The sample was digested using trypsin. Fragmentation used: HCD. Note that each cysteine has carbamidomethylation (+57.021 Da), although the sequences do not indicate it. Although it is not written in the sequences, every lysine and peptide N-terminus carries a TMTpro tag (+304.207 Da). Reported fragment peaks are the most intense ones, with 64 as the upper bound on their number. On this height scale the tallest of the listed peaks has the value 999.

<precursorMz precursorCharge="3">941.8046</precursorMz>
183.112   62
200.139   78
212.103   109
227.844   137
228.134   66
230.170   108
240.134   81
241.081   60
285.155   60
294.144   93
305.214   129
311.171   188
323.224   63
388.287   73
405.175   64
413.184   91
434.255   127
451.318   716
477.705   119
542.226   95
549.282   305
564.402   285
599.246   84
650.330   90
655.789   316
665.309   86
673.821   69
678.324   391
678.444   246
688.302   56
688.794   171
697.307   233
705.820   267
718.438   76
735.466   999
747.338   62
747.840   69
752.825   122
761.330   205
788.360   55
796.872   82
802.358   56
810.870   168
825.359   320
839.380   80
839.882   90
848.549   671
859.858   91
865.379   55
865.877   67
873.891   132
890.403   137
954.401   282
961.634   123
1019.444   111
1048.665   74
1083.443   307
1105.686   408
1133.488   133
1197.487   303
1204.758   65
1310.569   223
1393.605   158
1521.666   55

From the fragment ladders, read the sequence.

For the precursor at m/z 941.8046 in charge state 3+, the neutral mass is 2822.392 Da.

y ladder from the C-terminus, baseline water + proton = 19.018:
y1 451.318: +432.300 = K(+304.21)
y2 564.402: +113.084 = L/I
y3 678.444: +114.042 = N
y4 735.466: +57.022 = G
y5 848.549: +113.083 = L/I
y6 961.634: +113.085 = L/I
y7 1048.665: +87.031 = S
y8 1105.686: +57.021 = G
y9 1204.758: +99.072 = V
Spacing between the final y ion and MH+: 1618.64 = residues not identified by this step

The b series goes from the N-terminus, and its starting value is a proton (1.007):
b1 434.255: +433.248 = E with the terminal +304.21
b2 549.282: +115.027 = D
b3 678.324: +129.042 = E
b4 825.359: +147.035 = M(+15.99)
b5 954.401: +129.042 = E
b6 1083.443: +129.042 = E
b7 1197.487: +114.044 = N
b8 1310.569: +113.082 = L/I

Given the precursor mass, the b ion at 1310.569 and the y ion at 1204.758 break bonds that are 309.08 apart: residues not identified by this step

Partial sequence: EDEM[+15.9949]EENL[309.08 Da]VGSLLGNLK. L = Leu or Ile.

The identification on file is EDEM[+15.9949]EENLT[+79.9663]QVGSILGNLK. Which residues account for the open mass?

T[+79.9663]Q weighs 309.073, for the gap of 309.08.
The peptide's calculated mass is 2822.391 Da.

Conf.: confident
Assignments:
- 735.466: y4
- 451.318: y1
- 848.549: y5
- 1105.686: y8
- 678.324: b3
- 825.359: b4
- 1083.443: b6
- 549.282: b2
- 1197.487: b7
- 564.402: y2
- 954.401: b5
- 678.444: y3
- 1310.569: b8
- 1393.605: b9-H3PO4
- 890.403: b5-CH4SO
- 1133.488: b7-CH4SO
- 305.214: cleaved tag
- 434.255: b1
- 961.634: y6
- 1019.444: b6-CH4SO
- 650.330: a3
- 200.139: internal NL-CO
- 718.438: y4-NH3
- 1048.665: y7
- 228.134: internal NL
- 1204.758: y9
- 285.155: internal QVG
- 1521.666: b10-H3PO4